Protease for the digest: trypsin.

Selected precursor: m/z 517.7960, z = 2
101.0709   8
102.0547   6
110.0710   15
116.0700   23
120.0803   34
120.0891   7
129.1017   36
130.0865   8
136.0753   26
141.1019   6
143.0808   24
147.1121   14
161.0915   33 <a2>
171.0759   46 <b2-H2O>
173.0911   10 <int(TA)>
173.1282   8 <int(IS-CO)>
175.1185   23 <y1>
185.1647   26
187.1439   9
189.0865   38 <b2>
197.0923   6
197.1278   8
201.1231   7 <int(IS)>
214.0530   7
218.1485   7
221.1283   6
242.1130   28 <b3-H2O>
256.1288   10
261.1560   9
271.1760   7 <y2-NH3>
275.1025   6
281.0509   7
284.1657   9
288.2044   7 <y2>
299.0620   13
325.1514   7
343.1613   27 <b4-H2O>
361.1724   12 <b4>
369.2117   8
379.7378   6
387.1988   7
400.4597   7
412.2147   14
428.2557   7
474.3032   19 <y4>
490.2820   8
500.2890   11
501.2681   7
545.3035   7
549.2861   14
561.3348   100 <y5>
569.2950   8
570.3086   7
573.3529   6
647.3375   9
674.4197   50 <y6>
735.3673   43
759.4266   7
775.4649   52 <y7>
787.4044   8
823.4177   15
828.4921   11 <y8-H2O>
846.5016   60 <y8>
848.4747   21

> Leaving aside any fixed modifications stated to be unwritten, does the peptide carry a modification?
No reportable modification.

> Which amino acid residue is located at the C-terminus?
R, arginine.

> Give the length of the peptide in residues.
Peptide length = 10 residues.

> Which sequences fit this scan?
STATISSVLR (prob. 99%)